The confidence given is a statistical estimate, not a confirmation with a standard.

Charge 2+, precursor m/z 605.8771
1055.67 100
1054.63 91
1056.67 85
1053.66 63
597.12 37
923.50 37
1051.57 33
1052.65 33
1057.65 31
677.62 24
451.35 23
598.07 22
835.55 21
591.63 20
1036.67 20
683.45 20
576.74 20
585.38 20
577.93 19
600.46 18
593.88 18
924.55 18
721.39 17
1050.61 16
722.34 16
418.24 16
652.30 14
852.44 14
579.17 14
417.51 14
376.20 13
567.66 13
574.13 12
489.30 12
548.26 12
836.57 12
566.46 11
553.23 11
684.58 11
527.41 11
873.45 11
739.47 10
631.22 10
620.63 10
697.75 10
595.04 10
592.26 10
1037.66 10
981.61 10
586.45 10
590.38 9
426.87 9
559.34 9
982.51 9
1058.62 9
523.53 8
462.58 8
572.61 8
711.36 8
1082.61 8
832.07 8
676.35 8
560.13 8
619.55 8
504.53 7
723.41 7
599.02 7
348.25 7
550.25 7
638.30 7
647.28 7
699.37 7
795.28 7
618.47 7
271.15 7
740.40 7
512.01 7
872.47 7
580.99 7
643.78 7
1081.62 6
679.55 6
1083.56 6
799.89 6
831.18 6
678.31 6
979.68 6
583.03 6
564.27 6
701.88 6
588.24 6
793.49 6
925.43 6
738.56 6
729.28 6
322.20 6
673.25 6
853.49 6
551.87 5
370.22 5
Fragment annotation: a1 = 348.25; b1 = 376.20; y7^2 = 418.24; b2 = 489.30; y5 = 559.34; parent-H2O^2 = 597.12; b3 = 652.30; b4-H2O = 721.39; b4 = 739.47; y7 = 835.55; y7 13C = 836.57; b5 = 852.44; b5 13C = 853.49; b6 = 923.50; b6 13C = 924.55; b7 = 1036.67; b7 13C = 1037.66
Best match: [+304.2071]-ALYSLALR 90%
Modified residues: a TMTpro tag on the N-terminus | Chemical formula: C50[13C]7H96N12[15N]2O14 | Theoretical neutral mass: 1209.7406 Da | Mass error: -0.8 ppm | Share of listed intensity explained: 19% | Backbone bonds with an ion: 7 of 7 | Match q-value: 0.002 | Species: Homo sapiens | Order not shown by the fragments: none

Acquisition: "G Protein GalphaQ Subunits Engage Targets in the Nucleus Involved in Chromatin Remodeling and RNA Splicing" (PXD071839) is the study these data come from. Taxon: Homo sapiens. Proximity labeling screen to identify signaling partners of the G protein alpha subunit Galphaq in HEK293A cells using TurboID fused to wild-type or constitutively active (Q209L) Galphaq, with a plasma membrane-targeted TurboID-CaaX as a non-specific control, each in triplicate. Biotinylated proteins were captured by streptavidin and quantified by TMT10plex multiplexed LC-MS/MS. Recorded for this sample: strain: HEK293A; material: cells; extract: streptavidin pulldown of biotinylated proteins; multiplexed conditions: Galphaq(Q209L)-TurboID, Galphaq(wild type)-TurboID, TurboID-CaaX control. Proteolysis: trypsin. MS instrument: Orbitrap Fusion | fragmentation: CID. Fragment m/z values are accurate only to about 0.5.